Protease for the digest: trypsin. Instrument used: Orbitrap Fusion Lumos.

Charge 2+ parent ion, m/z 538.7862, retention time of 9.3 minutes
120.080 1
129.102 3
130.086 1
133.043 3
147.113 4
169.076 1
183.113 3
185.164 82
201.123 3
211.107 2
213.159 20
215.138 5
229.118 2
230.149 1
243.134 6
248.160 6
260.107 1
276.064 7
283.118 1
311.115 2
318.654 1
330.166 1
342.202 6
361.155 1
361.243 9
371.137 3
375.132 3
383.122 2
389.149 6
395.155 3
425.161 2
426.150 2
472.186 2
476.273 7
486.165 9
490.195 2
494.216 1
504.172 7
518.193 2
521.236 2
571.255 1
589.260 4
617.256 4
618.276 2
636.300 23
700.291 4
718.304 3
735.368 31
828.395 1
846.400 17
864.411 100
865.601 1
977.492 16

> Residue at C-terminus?
K, that is, lysine.

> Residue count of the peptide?
Residue count: 9.

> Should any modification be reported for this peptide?
Yes, the peptide bears carbamidomethylation on C5.

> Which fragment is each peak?
- 129.10: y1-H2O
- 130.09: y1-NH3
- 133.04: imm. C(cam)
- 147.11: y1
- 185.16: a2
- 201.12: internal-EV-CO
- 211.11: internal-EV-H2O
- 213.16: b2
- 215.14: internal-LT
- 229.12: internal-EV
- 230.15: y2-H2O
- 243.13: internal-IE
- 248.16: y2
- 260.11: internal-VC[+57.0215]
- 276.06: internal-C[+57.0215]D
- 318.65: y5++
- 330.17: internal-DLT
- 342.20: b3
- 361.24: y3
- 371.14: internal-EVC[+57.0215]-H2O
- 375.13: internal-VC[+57.0215]D
- 389.15: internal-EVC[+57.0215]
- 476.27: y4
- 490.20: internal-C[+57.0215]DLT
- 504.17: internal-EVC[+57.0215]D
- 636.30: y5
- 735.37: y6
- 846.40: y7-H2O
- 864.41: y7
- 977.49: y8

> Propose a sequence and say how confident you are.
VIEVC[+57.0215]DLTK
P(correct): 99%

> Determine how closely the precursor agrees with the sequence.
Calculation gives m/z 538.7864, hence an error of -0.5 ppm.

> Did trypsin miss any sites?
No.

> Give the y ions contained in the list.
y1, y2, y3, y4, y5, y6, y7 and y8.